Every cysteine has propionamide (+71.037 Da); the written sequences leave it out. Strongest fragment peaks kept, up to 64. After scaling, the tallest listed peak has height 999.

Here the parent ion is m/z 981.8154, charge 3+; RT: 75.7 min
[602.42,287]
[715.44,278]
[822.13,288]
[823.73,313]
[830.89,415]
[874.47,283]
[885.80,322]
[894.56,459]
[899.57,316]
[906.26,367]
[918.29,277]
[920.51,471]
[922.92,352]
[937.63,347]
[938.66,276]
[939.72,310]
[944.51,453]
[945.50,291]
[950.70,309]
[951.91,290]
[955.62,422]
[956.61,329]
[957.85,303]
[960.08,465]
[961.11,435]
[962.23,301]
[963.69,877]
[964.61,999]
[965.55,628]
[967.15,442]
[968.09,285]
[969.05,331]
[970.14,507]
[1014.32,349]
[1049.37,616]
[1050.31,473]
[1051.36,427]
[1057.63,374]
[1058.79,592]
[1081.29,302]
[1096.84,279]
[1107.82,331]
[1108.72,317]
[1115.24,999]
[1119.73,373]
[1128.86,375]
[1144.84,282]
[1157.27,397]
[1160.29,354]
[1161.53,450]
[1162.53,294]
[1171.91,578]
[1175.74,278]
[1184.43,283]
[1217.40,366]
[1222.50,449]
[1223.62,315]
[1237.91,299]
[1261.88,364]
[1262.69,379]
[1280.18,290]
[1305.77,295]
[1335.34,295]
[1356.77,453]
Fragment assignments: {"y5": 602.42, "y6": 715.44, "y8": 899.57, "y10": 1057.63, "b15++": 894.56, "b19++": 1058.79, "b20++": 1115.24, "b21++": 1171.91, "b22++": 1222.50, "b8-H2O": 874.47}
Likeliest peptide: VLFDGMTQNTPYAYWVASALLTDNPR
P(correct): 60%
Precursor neutral mass: 2942.424 Da

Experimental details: The sample: run type: fraction series; organism: Methanosaeta and Candidatus Velamenicoccus archaeovorus (enrichment culture); material: cells; medium: methanogenic medium with limonene as carbon source; extract: 10 000 S pellet (10kS cells); fraction: gel slice 02. Protease: trypsin. How were the spectra acquired? On LTQ Orbitrap Velos, using CID. Fragment masses are of low resolution, good to about 0.5 m/z.